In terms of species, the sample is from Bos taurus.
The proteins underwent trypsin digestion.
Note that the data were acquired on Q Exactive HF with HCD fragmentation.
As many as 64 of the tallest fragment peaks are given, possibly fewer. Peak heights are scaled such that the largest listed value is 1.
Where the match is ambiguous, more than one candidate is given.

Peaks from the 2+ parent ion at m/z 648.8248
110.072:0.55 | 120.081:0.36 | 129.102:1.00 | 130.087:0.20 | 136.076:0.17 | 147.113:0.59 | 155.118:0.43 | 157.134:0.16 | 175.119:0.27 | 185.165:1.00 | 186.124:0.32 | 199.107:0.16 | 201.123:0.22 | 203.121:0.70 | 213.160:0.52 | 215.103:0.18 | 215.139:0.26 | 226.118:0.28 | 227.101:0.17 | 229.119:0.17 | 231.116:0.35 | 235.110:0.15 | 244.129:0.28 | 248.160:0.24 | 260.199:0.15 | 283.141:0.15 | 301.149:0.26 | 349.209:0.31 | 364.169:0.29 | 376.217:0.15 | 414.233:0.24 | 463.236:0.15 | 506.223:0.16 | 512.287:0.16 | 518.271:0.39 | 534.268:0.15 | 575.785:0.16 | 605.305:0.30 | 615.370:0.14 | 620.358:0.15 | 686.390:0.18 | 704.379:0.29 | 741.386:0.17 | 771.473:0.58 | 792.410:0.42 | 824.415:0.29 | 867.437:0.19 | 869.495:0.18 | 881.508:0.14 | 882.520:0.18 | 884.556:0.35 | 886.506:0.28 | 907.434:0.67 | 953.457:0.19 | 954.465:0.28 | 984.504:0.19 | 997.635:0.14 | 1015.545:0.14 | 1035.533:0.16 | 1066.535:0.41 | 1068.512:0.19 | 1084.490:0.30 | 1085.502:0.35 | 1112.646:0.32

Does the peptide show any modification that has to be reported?
The answer is no.

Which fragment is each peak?
120.081 -> imm F, 129.102 -> y1-H2O, 130.087 -> y1-NH3, 147.113 -> y1, 203.121 -> a2, 231.116 -> b2, 376.217 -> y3, 824.415 -> y7, 953.457 -> y8, 1066.535 -> y9

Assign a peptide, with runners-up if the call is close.
#1 VMLESFVDTQK: very high
Probably co-isolated: GKDLIGVQNLLK, 2+, precursor 649.40. Ions: 186.124 -> b2, 260.199 -> y2, 301.149 -> b3, 414.233 -> b4, 771.473 -> y7, 884.556 -> y8, 997.635 -> y9